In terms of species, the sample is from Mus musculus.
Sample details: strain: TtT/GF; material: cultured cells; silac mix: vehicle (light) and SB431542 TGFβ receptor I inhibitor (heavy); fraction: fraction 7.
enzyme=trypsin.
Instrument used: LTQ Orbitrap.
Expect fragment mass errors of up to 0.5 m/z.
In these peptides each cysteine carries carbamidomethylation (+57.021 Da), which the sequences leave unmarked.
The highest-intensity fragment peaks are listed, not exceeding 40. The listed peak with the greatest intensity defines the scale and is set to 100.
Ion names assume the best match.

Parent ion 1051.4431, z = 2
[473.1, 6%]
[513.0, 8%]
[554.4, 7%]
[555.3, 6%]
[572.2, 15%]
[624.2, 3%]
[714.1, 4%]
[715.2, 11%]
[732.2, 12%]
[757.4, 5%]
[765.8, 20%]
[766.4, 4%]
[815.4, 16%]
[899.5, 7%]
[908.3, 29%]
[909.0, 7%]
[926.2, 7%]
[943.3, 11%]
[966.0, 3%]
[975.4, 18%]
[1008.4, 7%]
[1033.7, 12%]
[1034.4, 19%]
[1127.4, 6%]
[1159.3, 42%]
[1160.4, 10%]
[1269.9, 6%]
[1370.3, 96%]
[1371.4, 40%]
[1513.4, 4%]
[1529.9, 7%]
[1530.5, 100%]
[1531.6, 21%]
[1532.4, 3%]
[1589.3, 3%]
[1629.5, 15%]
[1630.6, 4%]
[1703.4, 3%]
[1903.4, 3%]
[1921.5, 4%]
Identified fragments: 473.1 b4 | 513.0 y4 | 572.2 b5 | 714.1 b6-H2O | 715.2 b6-NH3 | 732.2 b6 | 765.8 y13^2 | 815.4 y7 or y14^2 | 908.3 y15^2 | 926.2 b8-NH3 | 943.3 b8 | 966.0 y16^2 | 975.4 y8 | 1127.4 b10 | 1159.3 y10 | 1160.4 y10 M+1 | 1370.3 y12 | 1371.4 y12 M+1 | 1513.4 y13-NH3 | 1530.5 y13 | 1531.6 y13 M+1 | 1589.3 b14 | 1629.5 y14 | 1630.6 y14 M+1 | 1703.4 b15 | 1903.4 b17-H2O | 1921.5 b17
Peptide: NGDWVCPNPSCGNMNFAR[Label:13C(6)], probability 99%
Precursor mass error: +2.7 ppm
Share of listed intensity explained: 84%
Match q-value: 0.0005
Protein match: TAF15 RNA polymerase II, TATA box binding protein (TBP)-associated factor (Taf15, Q8BQ46)
Species: Mus musculus
Stretches of unproven order: N1-G2, P7-N8, P9-S10, C11-M14, F16-A17